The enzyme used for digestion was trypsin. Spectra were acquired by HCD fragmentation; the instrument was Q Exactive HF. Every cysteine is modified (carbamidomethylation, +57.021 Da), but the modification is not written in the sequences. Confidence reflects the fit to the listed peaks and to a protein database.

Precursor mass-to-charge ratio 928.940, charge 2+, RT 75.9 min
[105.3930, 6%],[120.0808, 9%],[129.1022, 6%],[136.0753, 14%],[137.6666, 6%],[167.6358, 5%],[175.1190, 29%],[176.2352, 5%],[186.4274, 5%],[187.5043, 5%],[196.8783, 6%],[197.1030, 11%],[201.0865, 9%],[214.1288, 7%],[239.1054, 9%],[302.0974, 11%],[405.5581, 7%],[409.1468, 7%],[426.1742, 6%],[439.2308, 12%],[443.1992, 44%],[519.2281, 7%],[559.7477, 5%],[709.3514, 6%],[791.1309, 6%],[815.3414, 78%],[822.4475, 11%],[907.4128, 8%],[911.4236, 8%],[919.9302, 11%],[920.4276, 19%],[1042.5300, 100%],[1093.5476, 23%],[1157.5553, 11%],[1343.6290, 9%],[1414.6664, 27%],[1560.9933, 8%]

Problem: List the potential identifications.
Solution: GRNDAWDGYGGAVVYTR, 0.99

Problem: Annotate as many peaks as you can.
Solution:
136.0753  immonium Y
175.1190  y(1)
197.1030  b(2)-17
214.1288  b(2)
426.1742  b(4)-17
439.2308  y(3)
443.1992  b(4)
815.3414  b(7)
822.4475  y(8)
919.9302  prec-18(2+)
920.4276  prec-17(2+)
1042.5300  y(10)
1157.5553  y(11)
1343.6290  y(12)
1414.6664  y(13)

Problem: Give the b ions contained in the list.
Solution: b2, b4 and b7.